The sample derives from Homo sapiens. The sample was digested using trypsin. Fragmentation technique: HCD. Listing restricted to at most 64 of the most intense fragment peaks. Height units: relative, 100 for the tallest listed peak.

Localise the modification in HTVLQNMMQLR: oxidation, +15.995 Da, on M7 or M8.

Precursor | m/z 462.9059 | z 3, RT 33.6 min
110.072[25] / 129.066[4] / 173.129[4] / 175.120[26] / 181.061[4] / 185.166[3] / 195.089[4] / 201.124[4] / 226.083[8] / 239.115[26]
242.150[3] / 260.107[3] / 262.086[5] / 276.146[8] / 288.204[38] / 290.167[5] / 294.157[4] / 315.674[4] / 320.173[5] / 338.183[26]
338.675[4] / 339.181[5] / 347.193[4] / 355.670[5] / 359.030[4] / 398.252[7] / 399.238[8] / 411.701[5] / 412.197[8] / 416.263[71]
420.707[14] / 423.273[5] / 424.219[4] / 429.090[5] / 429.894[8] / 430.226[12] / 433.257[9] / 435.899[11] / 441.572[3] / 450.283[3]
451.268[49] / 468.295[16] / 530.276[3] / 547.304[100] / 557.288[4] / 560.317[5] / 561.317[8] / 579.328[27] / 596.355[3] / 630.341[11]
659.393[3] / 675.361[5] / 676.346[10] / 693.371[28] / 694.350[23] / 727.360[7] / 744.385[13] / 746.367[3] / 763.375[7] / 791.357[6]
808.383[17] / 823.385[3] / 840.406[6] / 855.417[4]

Answer: M7 (HTVLQNM[Oxidation]MQLR). b7++ at 420.707, y4 at 547.304 and b7 at 840.406: consistent with M7, not with M8.

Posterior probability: 99%
Peaks accounted for: H immonium = 110.072 | int(TV-CO) = 173.129 | y1 = 175.120 | int(TV) = 201.124 | b2 = 239.115 | int(LQ) = 242.150 | int(MQ) = 260.107 | int(NM[Oxidation]) = 262.086 | y2 = 288.204 | b5++ = 290.167 | b3-H2O = 320.173 | b3 = 338.183 | b6-NH3++ = 338.675 | b6++ = 347.193 | y3-H2O = 398.252 | y3-NH3 = 399.238 | b7-H2O++ = 411.701 | b7-NH3++ = 412.197 | y3 = 416.263 | b7++ = 420.707 | a4 = 423.273 | b4-H2O = 433.257 | prec-CH4SO+++ = 441.572 | b4 = 451.268 | y4-NH3 = 530.276 | y4 = 547.304 | b5-H2O = 561.317 | b5 = 579.328 | y5-CH4SO = 630.341 | b6-H2O = 675.361 | b6-NH3 = 676.346 | b6 = 693.371 | y6-CH4SO = 744.385 | y6-NH3 = 791.357 | y6 = 808.383 | b7-NH3 = 823.385 | b7 = 840.406